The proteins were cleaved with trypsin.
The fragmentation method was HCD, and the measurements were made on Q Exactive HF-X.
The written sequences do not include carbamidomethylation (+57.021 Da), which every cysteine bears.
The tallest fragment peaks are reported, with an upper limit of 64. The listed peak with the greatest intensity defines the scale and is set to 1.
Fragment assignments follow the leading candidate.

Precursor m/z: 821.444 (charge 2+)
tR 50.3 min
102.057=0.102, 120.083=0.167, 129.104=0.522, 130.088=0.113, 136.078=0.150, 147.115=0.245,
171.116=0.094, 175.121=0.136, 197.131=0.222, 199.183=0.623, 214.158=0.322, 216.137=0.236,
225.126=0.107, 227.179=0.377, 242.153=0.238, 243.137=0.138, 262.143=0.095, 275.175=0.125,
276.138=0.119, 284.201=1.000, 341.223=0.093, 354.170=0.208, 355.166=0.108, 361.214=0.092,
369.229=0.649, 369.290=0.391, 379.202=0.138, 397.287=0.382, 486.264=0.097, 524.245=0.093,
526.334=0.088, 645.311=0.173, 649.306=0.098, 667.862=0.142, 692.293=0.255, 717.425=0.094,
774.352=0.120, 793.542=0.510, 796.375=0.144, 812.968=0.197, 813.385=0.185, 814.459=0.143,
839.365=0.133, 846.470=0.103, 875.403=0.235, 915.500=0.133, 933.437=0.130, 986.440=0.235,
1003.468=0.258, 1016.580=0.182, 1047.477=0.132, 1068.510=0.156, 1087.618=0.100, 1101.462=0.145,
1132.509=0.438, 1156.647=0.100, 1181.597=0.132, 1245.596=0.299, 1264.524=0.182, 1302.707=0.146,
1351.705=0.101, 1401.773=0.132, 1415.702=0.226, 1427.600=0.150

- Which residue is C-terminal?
  It is arginine (R).

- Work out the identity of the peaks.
  175.121 -> y1+ +R, 369.229 -> y3+ +PP, 645.311 -> y5+ +M(ox)E, 774.352 -> y6+ +E, 875.403 -> y7+ +T, 1003.468 -> y8+ +Q, 1132.509 -> y9+ +E, 1245.596 -> y10+ +L, 1415.702 -> y12+ +GL, 227.179 -> b2+ +II, 284.201 -> b3+ +G, 397.287 -> b4+ +L, 986.440 -> y8-NH3+, 1068.510 -> y9-CH4SO+, 1181.597 -> y10-CH4SO+, 1351.705 -> y12-CH4SO+, 199.183 -> a2+, 369.290 -> a4+, 102.057 -> immonium E

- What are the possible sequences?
    IIGLLEQTEM(ox)EPPR [secure]

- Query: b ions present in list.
  b2, b3 and b4.

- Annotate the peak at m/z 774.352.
  Ion: y6+. m/z: 774.352. Corresponds to the last 6 residues (EMEPPR), charge 1+.